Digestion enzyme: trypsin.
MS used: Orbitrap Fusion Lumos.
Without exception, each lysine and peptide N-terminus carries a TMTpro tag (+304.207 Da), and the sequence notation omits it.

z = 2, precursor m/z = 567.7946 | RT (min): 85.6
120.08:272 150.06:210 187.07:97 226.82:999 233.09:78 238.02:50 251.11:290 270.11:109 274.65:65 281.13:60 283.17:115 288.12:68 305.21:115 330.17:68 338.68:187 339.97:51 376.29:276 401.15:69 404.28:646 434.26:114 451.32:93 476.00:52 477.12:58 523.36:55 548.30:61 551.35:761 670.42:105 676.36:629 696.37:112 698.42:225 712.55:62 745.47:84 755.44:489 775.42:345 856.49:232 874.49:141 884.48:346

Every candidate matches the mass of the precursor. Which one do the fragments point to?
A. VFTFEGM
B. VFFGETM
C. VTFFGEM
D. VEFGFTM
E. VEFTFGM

B.

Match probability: 99%
Identified fragments: 120.08 imm F, 150.06 y1, 187.07 int(GE), 233.09 y2-H2O, 251.11 y2, 270.11 int(GET-H2O), 288.12 int(GET), 305.21 whole tag, 376.29 a1, 404.28 b1, 523.36 a2, 551.35 b2, 670.42 a3, 698.42 b3, 755.44 b4, 856.49 a5, 884.48 b5